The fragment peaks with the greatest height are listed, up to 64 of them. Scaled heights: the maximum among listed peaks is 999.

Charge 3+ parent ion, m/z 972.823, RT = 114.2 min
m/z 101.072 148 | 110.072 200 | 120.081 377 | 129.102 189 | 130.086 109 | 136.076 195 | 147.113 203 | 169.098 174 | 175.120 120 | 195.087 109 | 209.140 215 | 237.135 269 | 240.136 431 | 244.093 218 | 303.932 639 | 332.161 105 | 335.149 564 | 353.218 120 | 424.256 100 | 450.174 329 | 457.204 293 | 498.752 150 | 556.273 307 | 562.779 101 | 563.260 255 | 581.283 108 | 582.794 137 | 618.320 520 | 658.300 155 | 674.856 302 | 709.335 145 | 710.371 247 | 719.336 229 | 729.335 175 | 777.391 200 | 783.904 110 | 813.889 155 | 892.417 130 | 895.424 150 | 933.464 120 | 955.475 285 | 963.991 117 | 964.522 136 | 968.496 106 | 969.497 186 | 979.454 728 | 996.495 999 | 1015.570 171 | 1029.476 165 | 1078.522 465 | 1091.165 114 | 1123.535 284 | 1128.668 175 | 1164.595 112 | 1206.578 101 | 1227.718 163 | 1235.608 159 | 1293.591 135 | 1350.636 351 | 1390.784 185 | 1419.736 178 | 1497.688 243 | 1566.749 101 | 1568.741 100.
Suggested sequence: RMPGTDAPGIPAALAFGSQVSDTLLDC[Carbamidomethyl]R
Chance of being right: 90%
Could also be: none
Elemental formula: C124H202N36O41S2; Monoisotopic mass: 2915.4270 Da; Intensity explained: 59%; Bonds covered: 18 of 27; Protein: Dynactin subunit 1 (Dctn1, O08788); Position in protein: 804-831; Protein's organism: Mus musculus
Fragment assignments:
y1 175.120
y2 335.149
y3 450.174
y4 563.260
y6 777.391
y7 892.417
y8 979.454
y9 1078.522
y10 1206.578
y11 1293.591
y12 1350.636
y13 1497.688
y14 1568.741
b6 658.300
b7 729.335
b10 996.495
b10²⁺ 498.752
b12 1164.595
b12²⁺ 582.794
b13 1235.608
b13²⁺ 618.320
b14²⁺ 674.856
b15 1419.736
b15²⁺ 710.371
b16²⁺ 783.904
b20²⁺ 969.497
a10 968.496
internal AP 169.098
internal PAA 240.136
internal IPAA 353.218
internal PAALA 424.256
imm(Q) 101.072
imm(F) 120.081

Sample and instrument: Sample source (organism): Mus musculus. Experimental condition: genotype: wild type; health: healthy. The proteins were cleaved with trypsin. Fragmentation: HCD; instrument: Q Exactive HF-X.